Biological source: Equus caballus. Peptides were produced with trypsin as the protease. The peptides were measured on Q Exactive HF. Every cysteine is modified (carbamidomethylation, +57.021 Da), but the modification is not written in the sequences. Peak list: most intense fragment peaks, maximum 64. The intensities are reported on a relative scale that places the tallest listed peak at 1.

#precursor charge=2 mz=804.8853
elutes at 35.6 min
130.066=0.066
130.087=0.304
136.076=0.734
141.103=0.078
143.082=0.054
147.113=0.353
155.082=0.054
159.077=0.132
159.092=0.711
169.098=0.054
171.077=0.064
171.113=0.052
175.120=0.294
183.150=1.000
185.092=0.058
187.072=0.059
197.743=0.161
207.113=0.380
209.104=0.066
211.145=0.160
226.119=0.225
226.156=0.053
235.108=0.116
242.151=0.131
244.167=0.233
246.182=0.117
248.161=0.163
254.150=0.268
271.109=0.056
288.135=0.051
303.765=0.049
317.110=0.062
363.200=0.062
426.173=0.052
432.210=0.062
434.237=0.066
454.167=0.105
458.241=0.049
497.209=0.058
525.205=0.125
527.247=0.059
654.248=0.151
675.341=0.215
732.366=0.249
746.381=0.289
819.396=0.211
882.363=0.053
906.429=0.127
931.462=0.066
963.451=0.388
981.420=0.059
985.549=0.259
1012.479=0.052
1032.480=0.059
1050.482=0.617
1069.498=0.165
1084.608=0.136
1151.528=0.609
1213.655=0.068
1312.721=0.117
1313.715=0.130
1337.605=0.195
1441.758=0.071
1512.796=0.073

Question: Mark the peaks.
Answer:
y1 +R: 175.120
y3 +ST: 363.200
y4 +A: 434.237
y7 +PGS: 675.341
y8 +G: 732.366
y9 +S: 819.396
y10 +S: 906.429
y11 +G: 963.451
y12 +S: 1050.482
y13 +T: 1151.528
y14 +W: 1337.605
b2 +AS: 159.077
b4 +IW: 458.241
y12-H2O: 1032.480
b3-H2O: 254.150
a3: 244.167
W immonium: 159.092

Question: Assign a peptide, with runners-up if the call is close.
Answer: ASIWTSGSSGPGSASTR
Confidence: high, 99%
Close rivals: nothing close